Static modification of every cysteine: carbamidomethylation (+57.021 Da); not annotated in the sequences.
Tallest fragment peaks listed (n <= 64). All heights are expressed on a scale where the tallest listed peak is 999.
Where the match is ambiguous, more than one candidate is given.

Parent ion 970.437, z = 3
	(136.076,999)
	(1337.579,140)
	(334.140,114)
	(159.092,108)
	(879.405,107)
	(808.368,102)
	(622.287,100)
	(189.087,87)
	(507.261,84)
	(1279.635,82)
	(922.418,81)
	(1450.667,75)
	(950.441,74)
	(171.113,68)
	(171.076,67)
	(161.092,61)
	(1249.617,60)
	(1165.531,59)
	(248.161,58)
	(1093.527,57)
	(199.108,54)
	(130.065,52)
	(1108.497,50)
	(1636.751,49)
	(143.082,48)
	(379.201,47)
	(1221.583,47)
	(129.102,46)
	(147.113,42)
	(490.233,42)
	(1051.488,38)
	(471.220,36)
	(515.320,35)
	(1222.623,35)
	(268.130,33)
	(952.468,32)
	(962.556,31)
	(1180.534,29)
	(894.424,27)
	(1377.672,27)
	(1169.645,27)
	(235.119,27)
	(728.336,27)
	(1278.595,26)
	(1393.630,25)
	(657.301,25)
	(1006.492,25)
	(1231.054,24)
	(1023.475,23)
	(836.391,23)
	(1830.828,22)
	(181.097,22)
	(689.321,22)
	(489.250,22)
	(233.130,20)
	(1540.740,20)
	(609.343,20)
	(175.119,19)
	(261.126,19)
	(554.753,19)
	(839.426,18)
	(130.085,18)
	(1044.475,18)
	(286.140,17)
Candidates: {"STYPTSGQWAGHWLGDNTAAWDQMTK": 0.99}
Modifications: none
Chemical formula: C129H181N35O41S
Bond coverage: 19 of 25
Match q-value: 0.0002
Source protein: Maltase-glucoamylase (MGAM, A0A8V0XE23)
Protein's organism: Gallus gallus
Neutral mass: 2908.289 Da
Stretches of unproven order: S1-T2, Y3-P4, S6-G7, W9-A10, G11-H12, G15-D16
Peak annotations: 129.102 [y1-H2O], 130.085 [y1-NH3], 136.076 [immonium Y], 143.082 [internal AA], 147.113 [y1], 159.092 [immonium W], 161.092 [a2], 171.076 [b2-H2O], 171.113 [internal LG], 181.097 [y3-H2O++], 189.087 [b2], 199.108 [internal PT], 233.130 [internal YP-CO], 248.161 [y2], 261.126 [internal YP], 268.130 [internal PTS-H2O], 286.140 [internal PTS], 334.140 [b3-H2O], 379.201 [y3], 471.220 [internal PTSGQ], 489.250 [y4-H2O], 490.233 [y4-NH3], 507.261 [y4], 622.287 [y5], 657.301 [internal PTSGQW], 808.368 [y6], 879.405 [y7], 950.441 [y8], 1044.475 [y18++], 1051.488 [y9], 1108.497 [y19++], 1165.531 [y10], 1180.534 [y21++], 1231.054 [y22++], 1337.579 [y12], 1450.667 [y13], 1636.751 [y14], 1830.828 [y16]

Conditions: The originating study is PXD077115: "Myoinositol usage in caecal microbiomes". Sampled organism(s): Gallus gallus. Sample conditions: material: enrichment culture cell pellet from caecal digesta; treatment: 13C-labelled myo-inositol, 1 mM; dose: 1 mM; time: 8 hour incubation; medium: anaerobic minimal medium, 39 °C. Cleavage enzyme: trypsin. Data were collected with HCD fragmentation on Q Exactive HF.